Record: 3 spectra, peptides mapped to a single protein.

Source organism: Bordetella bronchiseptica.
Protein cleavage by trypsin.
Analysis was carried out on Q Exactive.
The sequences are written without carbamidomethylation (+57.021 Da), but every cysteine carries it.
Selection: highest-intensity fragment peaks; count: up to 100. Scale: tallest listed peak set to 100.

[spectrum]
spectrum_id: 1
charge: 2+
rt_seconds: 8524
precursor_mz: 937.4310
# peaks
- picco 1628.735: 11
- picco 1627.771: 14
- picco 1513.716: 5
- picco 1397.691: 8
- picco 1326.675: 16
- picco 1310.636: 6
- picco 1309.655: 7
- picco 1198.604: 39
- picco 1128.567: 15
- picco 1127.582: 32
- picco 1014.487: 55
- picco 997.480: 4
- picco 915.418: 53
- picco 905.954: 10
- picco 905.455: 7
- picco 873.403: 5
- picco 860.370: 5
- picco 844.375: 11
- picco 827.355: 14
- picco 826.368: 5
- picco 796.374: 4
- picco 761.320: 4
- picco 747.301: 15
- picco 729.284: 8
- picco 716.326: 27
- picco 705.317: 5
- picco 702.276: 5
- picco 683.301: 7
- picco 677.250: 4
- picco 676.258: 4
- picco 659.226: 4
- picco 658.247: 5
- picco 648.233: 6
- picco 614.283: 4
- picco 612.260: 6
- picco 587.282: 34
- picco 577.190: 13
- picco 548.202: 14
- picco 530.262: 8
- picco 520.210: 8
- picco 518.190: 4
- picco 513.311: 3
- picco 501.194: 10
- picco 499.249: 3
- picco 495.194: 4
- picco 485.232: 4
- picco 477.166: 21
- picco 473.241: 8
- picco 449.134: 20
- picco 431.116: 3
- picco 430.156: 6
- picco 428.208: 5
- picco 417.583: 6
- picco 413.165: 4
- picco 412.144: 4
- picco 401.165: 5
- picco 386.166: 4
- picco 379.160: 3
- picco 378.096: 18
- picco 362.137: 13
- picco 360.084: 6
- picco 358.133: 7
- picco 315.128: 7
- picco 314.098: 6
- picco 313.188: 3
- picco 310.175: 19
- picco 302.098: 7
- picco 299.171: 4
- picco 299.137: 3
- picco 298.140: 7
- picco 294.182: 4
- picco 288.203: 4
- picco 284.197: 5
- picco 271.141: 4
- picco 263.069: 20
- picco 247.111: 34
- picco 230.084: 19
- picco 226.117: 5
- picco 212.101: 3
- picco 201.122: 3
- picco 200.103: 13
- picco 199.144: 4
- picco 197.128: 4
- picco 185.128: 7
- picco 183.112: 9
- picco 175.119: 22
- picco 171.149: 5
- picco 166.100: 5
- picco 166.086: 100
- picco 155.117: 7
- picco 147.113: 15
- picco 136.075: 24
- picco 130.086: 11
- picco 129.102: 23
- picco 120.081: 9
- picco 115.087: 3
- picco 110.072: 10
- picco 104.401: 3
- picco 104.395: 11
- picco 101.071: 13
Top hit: VM[+15.9949]DDAQAIVAQEGGYYK - high
Peak identities:
- 101.071: Imm-Q
- 129.102: y1-H2O
- 130.086: y1-NH3
- 136.075: Imm-Y
- 147.113: y1
- 183.112: b2-CH4SO
- 185.128: internal AI
- 200.103: internal AQ
- 247.111: b2
- 263.069: internal M[+15.9949]D
- 271.141: internal AQA
- 284.197: internal AIV
- 298.140: b3-CH4SO
- 299.171: internal VAQ
- 302.098: internal DDA
- 310.175: y2
- 313.188: internal QAI
- 315.128: internal DAQ
- 362.137: b3
- 378.096: internal M[+15.9949]DD
- 386.166: internal DAQA
- 413.165: b4-CH4SO
- 430.156: internal DDAQ
- 449.134: internal M[+15.9949]DDA
- 473.241: y3
- 477.166: b4
- 520.210: a5
- 530.262: y4
- 548.202: b5
- 587.282: y5
- 612.260: b6-CH4SO
- 658.247: b6-H2O
- 659.226: b6-NH3
- 676.258: b6
- 683.301: b7-CH4SO
- 716.326: y6
- 729.284: b7-H2O
- 747.301: b7
- 826.368: y7-H2O
- 827.355: y7-NH3
- 844.375: y7
- 860.370: b8
- 915.418: y8
- 997.480: y9-NH3
- 1014.487: y9
- 1127.582: y10
- 1198.604: y11
- 1309.655: y12-NH3
- 1326.675: y12
- 1397.691: y13
- 1627.771: y15

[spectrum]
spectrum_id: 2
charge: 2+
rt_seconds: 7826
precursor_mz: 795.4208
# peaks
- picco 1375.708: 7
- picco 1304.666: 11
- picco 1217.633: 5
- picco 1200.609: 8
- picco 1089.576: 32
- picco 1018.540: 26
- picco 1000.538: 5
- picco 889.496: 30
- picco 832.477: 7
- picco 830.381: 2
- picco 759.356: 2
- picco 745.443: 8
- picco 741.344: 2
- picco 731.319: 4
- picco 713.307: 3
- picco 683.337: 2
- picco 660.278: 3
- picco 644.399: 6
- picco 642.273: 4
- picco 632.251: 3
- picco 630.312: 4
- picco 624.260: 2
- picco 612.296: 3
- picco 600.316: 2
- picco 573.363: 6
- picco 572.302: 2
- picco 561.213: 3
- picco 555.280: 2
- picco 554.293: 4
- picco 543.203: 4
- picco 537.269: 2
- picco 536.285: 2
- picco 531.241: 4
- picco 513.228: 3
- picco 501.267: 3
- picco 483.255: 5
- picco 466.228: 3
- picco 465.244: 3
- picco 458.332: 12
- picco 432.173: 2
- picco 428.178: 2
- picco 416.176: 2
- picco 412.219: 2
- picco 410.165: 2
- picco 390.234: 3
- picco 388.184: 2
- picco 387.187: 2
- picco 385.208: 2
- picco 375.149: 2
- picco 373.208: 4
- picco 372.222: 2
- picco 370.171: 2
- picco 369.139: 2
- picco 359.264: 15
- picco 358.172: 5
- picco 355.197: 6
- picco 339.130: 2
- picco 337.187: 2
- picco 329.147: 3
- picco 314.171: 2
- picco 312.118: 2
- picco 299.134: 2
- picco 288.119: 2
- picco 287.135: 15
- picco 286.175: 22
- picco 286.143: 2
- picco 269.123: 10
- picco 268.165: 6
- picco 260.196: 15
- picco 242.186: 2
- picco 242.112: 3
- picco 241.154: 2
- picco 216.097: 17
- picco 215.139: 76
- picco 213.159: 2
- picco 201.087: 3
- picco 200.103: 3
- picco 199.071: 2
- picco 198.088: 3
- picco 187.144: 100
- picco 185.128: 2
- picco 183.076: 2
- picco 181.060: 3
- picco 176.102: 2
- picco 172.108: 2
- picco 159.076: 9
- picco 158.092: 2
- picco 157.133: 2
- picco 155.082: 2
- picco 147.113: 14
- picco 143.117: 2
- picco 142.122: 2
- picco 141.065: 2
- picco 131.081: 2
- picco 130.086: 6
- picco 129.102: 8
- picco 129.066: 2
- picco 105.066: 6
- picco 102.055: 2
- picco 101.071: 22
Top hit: TLASQAEGSTADVVLK - high
Peak identities:
- 101.071: Imm-Q
- 102.055: Imm-E
- 129.102: y1-H2O
- 130.086: y1-NH3
- 131.081: internal AS-CO
- 141.065: internal AS-H2O
- 147.113: y1
- 157.133: internal LA-CO
- 159.076: internal AS
- 172.108: internal QA-CO
- 183.076: internal AE-H2O
- 185.128: internal LA
- 187.144: a2
- 198.088: internal SQ-H2O
- 200.103: internal QA
- 201.087: internal AE
- 213.159: internal VL
- 215.139: b2
- 216.097: internal SQ
- 242.186: y2-H2O
- 260.196: y2
- 268.165: b3-H2O
- 269.123: internal ASQ-H2O
- 286.175: b3
- 287.135: internal ASQ
- 288.119: internal TAD
- 314.171: internal DVV
- 329.147: internal QAE
- 355.197: b4-H2O
- 358.172: internal ASQA
- 359.264: y3
- 373.208: b4
- 375.149: internal EGST
- 385.208: internal ADVV
- 387.187: internal TADV
- 416.176: internal SQAE
- 458.332: y4
- 483.255: b5-H2O
- 501.267: b5
- 536.285: y11-H2O²⁺
- 554.293: b6-H2O
- 555.280: b6-NH3
- 572.302: b6
- 573.363: y5
- 600.316: y12-H2O²⁺
- 644.399: y6
- 683.337: b7-H2O
- 741.344: b8-NH3
- 745.443: y7
- 832.477: y8
- 889.496: y9
- 1000.538: y10-H2O
- 1018.540: y10
- 1089.576: y11
- 1200.609: y12-NH3
- 1217.633: y12
- 1304.666: y13
- 1375.708: y14

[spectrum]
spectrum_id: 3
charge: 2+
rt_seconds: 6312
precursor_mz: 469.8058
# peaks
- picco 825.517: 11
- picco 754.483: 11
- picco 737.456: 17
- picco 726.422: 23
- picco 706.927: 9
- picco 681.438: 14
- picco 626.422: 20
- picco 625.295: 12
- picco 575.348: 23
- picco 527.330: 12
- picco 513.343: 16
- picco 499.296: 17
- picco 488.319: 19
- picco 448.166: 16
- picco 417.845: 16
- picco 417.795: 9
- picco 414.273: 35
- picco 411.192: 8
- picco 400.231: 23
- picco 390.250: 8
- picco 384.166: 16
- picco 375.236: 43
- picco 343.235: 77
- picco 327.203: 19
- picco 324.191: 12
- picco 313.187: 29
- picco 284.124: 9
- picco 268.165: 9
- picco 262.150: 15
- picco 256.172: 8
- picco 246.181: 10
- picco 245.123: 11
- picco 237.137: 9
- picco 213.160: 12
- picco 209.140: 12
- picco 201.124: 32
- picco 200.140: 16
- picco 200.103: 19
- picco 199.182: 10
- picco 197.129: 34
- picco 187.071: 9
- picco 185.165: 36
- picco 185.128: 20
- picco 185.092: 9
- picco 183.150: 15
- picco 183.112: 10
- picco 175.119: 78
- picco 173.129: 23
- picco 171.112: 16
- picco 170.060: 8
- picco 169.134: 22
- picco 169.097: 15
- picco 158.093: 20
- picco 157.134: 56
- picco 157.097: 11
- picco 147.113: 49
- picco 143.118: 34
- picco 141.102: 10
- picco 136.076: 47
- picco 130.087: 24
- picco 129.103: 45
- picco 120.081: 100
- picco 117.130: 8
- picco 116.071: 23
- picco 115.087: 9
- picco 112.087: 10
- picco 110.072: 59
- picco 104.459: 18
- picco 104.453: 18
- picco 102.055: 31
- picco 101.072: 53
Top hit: IAQLVAPVK - high
Peak identities:
- 101.072: Imm-Q
- 129.103: y1-H2O
- 130.087: y1-NH3
- 147.113: y1
- 157.134: a2
- 185.128: b2
- 246.181: y2
- 268.165: internal VAP
- 313.187: b3
- 343.235: y3
- 414.273: y4
- 513.343: y5
- 626.422: y6
- 737.456: y7-NH3
- 754.483: y7
- 825.517: y8
Probable second peptide in the scan: M[+15.9949]YHVGEPSILSR (3+), giving y1 175.119, y2 262.150, y3 375.236, b3 448.166, y4 488.319, y5 575.348

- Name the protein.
  NMT1/THI5-like protein (L490_2849, A0ABR4RBE6).

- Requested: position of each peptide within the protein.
  VMDDAQAIVAQEGGYYK (34-50), TLASQAEGSTADVVLK (127-142), IAQLVAPVK (187-195).

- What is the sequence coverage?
  42 of 332 residues covered (13%).